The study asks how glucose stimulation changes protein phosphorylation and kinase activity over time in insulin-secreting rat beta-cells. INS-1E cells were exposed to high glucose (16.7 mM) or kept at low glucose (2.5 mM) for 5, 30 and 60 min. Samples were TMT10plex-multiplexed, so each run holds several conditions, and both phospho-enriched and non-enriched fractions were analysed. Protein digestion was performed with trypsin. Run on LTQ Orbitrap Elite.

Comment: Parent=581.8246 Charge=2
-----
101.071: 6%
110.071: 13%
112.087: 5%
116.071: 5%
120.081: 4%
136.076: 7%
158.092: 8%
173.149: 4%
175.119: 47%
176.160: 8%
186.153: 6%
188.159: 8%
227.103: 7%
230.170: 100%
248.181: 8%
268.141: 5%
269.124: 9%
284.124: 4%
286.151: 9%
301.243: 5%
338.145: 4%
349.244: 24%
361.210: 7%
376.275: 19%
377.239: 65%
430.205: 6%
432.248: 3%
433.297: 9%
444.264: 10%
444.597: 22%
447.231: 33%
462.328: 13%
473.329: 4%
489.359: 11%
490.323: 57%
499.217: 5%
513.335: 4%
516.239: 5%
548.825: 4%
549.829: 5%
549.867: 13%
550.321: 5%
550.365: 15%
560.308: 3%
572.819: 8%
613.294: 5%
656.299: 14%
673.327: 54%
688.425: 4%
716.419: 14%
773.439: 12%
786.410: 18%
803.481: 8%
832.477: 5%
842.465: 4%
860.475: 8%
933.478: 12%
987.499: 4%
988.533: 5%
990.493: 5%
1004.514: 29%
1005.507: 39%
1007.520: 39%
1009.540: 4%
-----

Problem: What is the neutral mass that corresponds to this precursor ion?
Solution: Applying (m/z − 1.00728) × 2 yields 1161.635 Da.

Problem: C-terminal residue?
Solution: It is arginine (R).

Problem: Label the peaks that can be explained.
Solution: 101.07 [imm Q], 112.09 [imm R-NH3], 120.08 [imm F], 158.09 [y1-NH3], 175.12 [y1], 227.10 [int PE], 230.17 [cleaved tag], 284.12 [int PEG], 286.15 [y2-NH3], 349.24 [a1], 377.24 [b1], 430.21 [y4-NH3], 447.23 [y4], 462.33 [a2], 490.32 [b2], 499.22 [int PEGSQ], 572.82 [prec-H2O 2+], 656.30 [y6-NH3], 673.33 [y6], 688.43 [a4], 716.42 [b4], 773.44 [b5], 786.41 [y7], 832.48 [a6], 842.47 [b6-H2O], 860.48 [b6], 988.53 [b7]

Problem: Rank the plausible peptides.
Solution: [+229.1629]-FIPEGSQR
Certainty: secure

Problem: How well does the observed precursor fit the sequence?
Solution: From the calculated m/z, 581.8245, an error of +0.1 ppm follows.